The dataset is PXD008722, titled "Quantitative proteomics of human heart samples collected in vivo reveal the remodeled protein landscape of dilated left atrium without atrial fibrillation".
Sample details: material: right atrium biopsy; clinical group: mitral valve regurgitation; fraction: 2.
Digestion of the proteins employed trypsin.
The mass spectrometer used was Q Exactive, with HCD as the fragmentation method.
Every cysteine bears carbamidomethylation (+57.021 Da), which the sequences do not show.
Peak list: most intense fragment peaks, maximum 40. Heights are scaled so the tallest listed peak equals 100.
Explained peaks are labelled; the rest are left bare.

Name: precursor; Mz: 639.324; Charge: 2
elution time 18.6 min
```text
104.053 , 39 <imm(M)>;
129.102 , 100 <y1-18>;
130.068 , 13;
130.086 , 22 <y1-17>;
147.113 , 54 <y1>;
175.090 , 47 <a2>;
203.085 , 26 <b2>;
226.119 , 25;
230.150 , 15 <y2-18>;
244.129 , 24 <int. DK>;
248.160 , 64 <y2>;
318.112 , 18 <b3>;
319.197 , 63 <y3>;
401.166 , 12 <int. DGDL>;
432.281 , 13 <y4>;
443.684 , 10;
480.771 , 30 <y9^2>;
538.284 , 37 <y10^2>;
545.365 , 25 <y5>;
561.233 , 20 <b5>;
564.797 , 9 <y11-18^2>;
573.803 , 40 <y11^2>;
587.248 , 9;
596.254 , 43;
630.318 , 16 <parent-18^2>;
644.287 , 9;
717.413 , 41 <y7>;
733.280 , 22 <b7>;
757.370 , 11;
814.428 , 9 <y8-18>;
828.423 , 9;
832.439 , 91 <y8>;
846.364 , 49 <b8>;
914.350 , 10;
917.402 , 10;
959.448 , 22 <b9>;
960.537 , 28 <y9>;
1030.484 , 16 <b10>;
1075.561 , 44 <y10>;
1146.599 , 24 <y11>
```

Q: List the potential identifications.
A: MADKDGDLIATK
Match confidence: 99%
Alternatives: n/a

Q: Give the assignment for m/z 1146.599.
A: The peak at m/z 1146.599 belongs to y11, i.e. the last 11 residues (ADKDGDLIATK), charge 1+.